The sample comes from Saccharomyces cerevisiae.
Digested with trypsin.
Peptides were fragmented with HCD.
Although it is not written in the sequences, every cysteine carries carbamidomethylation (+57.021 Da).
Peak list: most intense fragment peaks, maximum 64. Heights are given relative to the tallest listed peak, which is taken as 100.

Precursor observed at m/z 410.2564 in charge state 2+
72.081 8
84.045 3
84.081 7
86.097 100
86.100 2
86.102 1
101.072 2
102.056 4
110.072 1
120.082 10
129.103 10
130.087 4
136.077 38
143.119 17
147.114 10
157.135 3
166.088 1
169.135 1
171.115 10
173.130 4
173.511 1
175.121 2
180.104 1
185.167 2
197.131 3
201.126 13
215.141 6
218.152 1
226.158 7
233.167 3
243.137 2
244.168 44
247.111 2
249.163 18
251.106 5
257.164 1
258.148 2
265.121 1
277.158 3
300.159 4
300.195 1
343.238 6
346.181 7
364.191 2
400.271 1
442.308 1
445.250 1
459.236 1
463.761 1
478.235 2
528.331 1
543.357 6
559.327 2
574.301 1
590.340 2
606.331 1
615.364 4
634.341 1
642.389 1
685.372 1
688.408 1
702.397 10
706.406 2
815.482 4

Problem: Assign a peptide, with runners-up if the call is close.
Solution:
* LYTVVPK, probability 98%

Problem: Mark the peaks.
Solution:
86.097: immonium L/I
244.168: y2
136.077: immonium Y
249.163: a2
201.126: internal TV
129.103: y1-H2O
147.114: y1
72.081: immonium V
346.181: internal YTV-H2O
226.158: y2-H2O
84.081: immonium K-NH3
543.357: y5
343.238: y3
173.130: internal TV-CO
130.087: y1-NH3
197.131: internal VP
277.158: b2
247.111: internal YT-H2O
364.191: internal YTV
300.195: internal TVV
265.121: internal YT
688.408: y6-H2O
169.135: internal VP-CO
442.308: y4

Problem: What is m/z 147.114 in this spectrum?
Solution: m/z 147.114: y1, the last residue (K), charge 1+.

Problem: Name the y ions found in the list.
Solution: y1, y2, y3, y4 and y5.

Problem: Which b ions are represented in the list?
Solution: b2.

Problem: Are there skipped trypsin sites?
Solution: The peptide contains none.